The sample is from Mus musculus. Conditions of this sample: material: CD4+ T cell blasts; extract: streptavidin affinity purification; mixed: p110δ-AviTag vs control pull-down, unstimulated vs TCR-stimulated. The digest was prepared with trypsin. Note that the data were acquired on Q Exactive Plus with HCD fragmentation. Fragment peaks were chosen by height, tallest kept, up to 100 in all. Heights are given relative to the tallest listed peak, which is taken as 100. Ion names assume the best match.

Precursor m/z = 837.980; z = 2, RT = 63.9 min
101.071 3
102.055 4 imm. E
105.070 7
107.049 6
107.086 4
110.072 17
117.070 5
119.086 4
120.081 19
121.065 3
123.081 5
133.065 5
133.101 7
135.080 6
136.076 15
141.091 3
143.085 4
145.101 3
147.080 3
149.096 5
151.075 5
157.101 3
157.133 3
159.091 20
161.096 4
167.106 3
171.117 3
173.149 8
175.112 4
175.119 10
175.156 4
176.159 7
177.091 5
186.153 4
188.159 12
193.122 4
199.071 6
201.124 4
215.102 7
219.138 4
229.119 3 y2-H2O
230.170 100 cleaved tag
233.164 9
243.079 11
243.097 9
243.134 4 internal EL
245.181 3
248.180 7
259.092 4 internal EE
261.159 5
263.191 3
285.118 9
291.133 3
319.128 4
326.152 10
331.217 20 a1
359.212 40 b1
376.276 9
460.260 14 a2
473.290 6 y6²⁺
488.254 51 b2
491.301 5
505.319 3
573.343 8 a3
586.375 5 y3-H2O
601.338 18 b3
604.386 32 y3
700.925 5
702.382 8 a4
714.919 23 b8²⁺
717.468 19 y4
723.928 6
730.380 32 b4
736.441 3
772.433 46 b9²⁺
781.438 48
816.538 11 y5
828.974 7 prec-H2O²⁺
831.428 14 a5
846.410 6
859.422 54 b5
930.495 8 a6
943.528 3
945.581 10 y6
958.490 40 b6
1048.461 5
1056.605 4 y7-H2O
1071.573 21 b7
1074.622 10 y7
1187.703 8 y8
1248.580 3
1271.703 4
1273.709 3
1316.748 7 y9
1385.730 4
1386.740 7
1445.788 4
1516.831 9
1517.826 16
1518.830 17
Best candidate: (tmt)-EELEEVIK(tmt)DI, 0.99
Modified residues: a TMT 6/10/11-plex tag on the N-terminus and a TMT 6/10/11-plex tag on K8 | Elemental formula: C69[13C]8H129N13[15N]2O25 | Calculated mass: 1673.9493 Da | Bonds covered: 9 of 9 | From protein: Proteasome subunit alpha type-5 (Psma5, Q9Z2U1) | Residues: 232-241 | Species: Mus musculus | Precursor neutral mass: 1673.945 Da